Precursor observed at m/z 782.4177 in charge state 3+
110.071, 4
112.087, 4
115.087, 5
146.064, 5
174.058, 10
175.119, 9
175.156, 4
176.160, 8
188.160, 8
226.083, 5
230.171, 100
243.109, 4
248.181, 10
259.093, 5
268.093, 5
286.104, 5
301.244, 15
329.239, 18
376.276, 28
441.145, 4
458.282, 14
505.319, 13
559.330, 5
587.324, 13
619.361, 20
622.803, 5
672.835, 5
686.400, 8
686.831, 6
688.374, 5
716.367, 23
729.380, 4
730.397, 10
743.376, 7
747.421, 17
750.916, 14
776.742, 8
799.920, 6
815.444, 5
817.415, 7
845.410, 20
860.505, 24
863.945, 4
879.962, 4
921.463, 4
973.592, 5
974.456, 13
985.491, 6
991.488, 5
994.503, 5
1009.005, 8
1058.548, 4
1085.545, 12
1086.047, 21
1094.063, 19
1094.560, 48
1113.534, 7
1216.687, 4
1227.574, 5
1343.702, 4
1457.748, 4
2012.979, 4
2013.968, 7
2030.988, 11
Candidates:
  [TMT6plex]-VEEEEERNQILQNEK[TMT6plex] (high)
PTMs: a TMT 6/10/11-plex tag on the N-terminus and a TMT 6/10/11-plex tag on K15
Precursor mass error: +1.6 ppm
Intensity explained: 65%
Bond coverage: 13 of 14
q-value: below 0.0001
Organism: Homo sapiens
Precursor neutral mass: 2344.231 Da
Fragment matches: 376.276 y1, 505.319 y2, 619.361 y3, 747.421 y4, 860.505 y5, 973.592 y6, 686.400 y9++, 750.916 y10++, 815.444 y11++, 879.962 y12++, 1009.005 y14++, 329.239 b1, 458.282 b2, 587.324 b3, 716.367 b4, 845.410 b5, 974.456 b6, 622.803 b8++, 686.831 b9++, 743.376 b10++, 799.920 b11++, 863.945 b12++, 985.491 b14++, 730.397 y4-NH3, 1113.534 b7-NH3, 1227.574 b8-NH3, 301.244 a1, 559.330 a3, 688.374 a4, 817.415 a5, 776.742 p-NH3+++, 243.109 NQ internal, 259.093 EE internal, 112.087 Imm-R-NH3, 230.171 whole tag

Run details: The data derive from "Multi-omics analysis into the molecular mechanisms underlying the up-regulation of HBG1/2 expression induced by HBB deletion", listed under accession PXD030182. The biological material was derived from Homo sapiens. The sample: strain: HUDEP2; material: cells; mixed conditions: wild type and HBB knockout. Digest: trypsin. Fragmentation: HCD; instrument: LTQ Orbitrap.